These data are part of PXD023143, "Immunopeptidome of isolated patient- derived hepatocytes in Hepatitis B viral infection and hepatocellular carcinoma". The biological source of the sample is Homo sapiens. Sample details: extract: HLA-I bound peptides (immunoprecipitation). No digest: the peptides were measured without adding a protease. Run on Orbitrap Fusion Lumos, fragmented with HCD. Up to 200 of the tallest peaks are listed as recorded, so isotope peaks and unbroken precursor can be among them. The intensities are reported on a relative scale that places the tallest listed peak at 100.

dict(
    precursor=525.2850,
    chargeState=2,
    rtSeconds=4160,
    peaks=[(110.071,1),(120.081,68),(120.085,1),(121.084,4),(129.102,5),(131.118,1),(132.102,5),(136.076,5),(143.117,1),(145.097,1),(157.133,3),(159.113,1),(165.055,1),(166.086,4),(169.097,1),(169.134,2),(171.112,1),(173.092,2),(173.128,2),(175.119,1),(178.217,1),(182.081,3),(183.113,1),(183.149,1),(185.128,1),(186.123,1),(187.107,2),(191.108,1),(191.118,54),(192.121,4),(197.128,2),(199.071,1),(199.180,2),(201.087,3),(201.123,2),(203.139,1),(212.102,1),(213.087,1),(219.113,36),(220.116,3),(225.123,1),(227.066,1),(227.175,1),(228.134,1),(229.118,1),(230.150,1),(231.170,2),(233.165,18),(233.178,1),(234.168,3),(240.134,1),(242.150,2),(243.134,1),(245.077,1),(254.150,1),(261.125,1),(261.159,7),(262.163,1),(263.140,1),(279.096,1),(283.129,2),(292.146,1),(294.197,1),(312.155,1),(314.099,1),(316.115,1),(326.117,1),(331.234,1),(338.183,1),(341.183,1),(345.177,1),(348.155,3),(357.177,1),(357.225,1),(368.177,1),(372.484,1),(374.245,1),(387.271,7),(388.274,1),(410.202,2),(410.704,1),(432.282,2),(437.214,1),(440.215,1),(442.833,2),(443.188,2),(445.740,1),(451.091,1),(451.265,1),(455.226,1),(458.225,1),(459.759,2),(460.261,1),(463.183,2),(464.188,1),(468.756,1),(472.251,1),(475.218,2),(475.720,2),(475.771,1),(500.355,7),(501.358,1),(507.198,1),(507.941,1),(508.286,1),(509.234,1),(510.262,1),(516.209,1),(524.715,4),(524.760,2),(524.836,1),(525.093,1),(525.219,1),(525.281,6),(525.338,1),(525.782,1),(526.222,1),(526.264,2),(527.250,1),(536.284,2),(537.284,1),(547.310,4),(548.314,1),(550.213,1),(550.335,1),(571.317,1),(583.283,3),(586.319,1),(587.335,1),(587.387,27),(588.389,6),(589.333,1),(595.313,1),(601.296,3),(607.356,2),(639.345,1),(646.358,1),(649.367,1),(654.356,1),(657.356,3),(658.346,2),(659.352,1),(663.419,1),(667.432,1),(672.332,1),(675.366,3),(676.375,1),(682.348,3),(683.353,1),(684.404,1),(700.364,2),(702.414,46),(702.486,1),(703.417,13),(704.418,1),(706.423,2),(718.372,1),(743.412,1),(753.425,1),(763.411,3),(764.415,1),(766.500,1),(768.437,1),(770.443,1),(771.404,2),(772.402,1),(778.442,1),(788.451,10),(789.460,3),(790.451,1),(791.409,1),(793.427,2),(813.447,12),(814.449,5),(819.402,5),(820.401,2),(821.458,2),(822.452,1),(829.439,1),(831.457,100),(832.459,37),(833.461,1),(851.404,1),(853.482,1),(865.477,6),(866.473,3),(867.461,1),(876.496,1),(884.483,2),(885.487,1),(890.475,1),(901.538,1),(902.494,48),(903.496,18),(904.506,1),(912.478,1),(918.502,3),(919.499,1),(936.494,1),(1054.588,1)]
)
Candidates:
1. FAEDSLRVI	confident
Formula: C47H76N12O15
Calculated monoisotopic mass: 1048.5553 Da
Explained intensity: 70%
Bonds covered: 8 of 8
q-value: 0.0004
Protein's organism: Homo sapiens
Observed mass: 1048.555 Da
Residues whose order the peaks leave open: none
Marked peaks: 120.081 = imm F; 121.084 = imm F isotope; 132.102 = y1; 173.092 = internal-AE-CO; 173.128 = internal-SL-CO; 183.113 = internal-SL-H2O; 191.118 = a2; 192.121 = a2 isotope; 201.087 = internal-AE; 201.123 = internal-SL; 219.113 = b2; 220.116 = b2 isotope; 227.066 = internal-ED-H2O; 231.170 = y2; 245.077 = internal-ED; 294.197 = y5++; 316.115 = internal-AED; 348.155 = b3; 357.225 = internal-SLR; 387.271 = y3; 388.274 = y3 isotope; 410.202 = b7++; 410.704 = b7++ isotope; 463.183 = b4; 464.188 = b4 isotope; 472.251 = internal-DSLR; 500.355 = y4; 501.358 = y4 isotope; 525.281 = parent++; 525.782 = parent++ isotope; 550.213 = b5; 587.387 = y5; 588.389 = y5 isotope; 684.404 = y6-H2O; 702.414 = y6; 703.417 = y6 isotope; 704.418 = y6 2nd isotope; 791.409 = a7; 813.447 = y7-H2O; 814.449 = y7-H2O isotope; 819.402 = b7; 820.401 = b7 isotope; 831.457 = y7; 832.459 = y7 isotope; 833.461 = y7 2nd isotope; 884.483 = y8-H2O; 885.487 = y8-H2O isotope; 902.494 = y8; 903.496 = y8 isotope; 904.506 = y8 2nd isotope